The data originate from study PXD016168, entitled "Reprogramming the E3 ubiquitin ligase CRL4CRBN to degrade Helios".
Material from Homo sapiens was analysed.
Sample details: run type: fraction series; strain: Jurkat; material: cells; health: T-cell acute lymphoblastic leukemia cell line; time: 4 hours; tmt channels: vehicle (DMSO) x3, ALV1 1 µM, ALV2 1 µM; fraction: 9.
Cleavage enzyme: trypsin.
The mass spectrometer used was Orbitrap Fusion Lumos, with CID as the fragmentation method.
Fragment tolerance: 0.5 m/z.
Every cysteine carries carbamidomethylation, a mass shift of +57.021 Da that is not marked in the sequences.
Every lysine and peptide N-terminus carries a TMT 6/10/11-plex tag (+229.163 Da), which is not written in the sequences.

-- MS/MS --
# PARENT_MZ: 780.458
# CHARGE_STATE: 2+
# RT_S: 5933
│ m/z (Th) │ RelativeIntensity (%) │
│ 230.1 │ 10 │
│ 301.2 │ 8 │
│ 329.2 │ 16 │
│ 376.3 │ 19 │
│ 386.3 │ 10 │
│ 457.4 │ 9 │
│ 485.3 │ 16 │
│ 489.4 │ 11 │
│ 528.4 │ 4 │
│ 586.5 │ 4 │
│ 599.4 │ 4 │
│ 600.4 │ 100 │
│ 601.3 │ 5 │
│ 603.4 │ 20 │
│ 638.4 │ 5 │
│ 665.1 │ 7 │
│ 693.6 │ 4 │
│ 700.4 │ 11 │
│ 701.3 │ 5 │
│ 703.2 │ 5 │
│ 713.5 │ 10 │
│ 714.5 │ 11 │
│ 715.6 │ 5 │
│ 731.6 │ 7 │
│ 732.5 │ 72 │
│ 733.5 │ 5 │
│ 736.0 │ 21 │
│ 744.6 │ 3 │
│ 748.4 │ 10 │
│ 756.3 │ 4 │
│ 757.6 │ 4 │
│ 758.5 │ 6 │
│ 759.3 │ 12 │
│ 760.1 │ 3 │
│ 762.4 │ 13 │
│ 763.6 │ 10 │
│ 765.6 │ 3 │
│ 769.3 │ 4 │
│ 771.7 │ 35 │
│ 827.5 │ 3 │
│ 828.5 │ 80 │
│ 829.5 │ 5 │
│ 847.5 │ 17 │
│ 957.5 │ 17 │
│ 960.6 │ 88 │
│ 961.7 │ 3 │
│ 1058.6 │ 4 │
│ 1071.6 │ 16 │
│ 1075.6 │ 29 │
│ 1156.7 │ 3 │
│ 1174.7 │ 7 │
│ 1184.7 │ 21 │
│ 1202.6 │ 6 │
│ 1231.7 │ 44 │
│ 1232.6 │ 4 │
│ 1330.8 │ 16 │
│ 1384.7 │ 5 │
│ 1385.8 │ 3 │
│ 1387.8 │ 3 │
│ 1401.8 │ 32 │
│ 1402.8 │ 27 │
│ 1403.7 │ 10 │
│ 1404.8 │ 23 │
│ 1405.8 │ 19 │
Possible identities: {"VGVDLDENLK": "99%"}
Modified residues: only the fixed ones
Chemical formula: C63[13C]8H120N14[15N]2O22
Explained intensity: 69%
Cleavages seen: 9 of 9
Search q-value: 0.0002
Organism: Homo sapiens
Neutral mass: 1558.901 Da
Fragment matches: y1 (376.3); y2 (489.4); y3 (603.4); y4 (732.5); y5 (847.5); y6 (960.6); y7 (1075.6); y8 (1174.7); y9 (1231.7); b1 (329.2); b2 (386.3); b3 (485.3); b4 (600.4); b5 (713.5); b6 (828.5); b7 (957.5); b8 (1071.6); b9 (1184.7); y3-NH3 (586.5); y4-H2O (714.5); y7-NH3 (1058.6); a1 (301.2); a3 (457.4); precursor-H2O++ (771.7); b4 13C (601.3); y4-H2O 13C (715.6); y4 13C (733.5); y6 13C (961.7); y9 13C (1232.6)